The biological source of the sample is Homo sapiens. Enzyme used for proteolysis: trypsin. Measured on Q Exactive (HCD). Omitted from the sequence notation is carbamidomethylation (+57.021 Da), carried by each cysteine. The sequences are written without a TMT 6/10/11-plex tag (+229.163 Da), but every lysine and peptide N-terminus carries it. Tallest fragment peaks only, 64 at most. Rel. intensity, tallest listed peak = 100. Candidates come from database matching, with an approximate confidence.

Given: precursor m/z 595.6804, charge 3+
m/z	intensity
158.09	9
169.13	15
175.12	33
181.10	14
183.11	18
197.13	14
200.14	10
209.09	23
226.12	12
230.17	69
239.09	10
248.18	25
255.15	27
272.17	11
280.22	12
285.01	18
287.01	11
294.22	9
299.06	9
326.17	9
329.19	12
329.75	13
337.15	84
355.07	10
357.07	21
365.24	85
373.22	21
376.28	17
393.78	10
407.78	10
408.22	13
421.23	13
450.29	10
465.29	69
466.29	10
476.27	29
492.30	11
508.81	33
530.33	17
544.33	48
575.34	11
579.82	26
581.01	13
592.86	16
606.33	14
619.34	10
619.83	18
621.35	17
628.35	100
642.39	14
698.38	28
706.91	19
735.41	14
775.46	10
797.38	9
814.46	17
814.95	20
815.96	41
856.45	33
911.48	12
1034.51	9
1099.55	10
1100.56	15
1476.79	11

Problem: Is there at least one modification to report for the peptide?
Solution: Modifications to report: none.

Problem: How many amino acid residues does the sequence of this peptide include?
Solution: 12 amino acid residues.

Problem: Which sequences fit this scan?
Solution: KVQDSAPVETPR
Confidence in the match: almost certain

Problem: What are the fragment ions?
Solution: 158.09 = y1-NH3, 175.12 = y1, 230.17 = cleaved tag, 255.15 = y2-NH3, 272.17 = y2, 294.22 = b1++, 326.17 = internal PVE, 373.22 = y3, 407.78 = b3++, 465.29 = b4++, 508.81 = b5++, 544.33 = b6++, 592.86 = b7++, 642.39 = b8++, 698.38 = y6, 706.91 = b9++, 856.45 = y8

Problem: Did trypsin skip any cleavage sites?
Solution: Yes: after K1 (1 in all).

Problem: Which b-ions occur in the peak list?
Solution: b1, b3, b4, b5, b6, b7, b8 and b9.

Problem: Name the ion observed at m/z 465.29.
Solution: You are looking at b4++ at m/z 465.29, which corresponds to the first 4 residues (KVQD), charge 2+.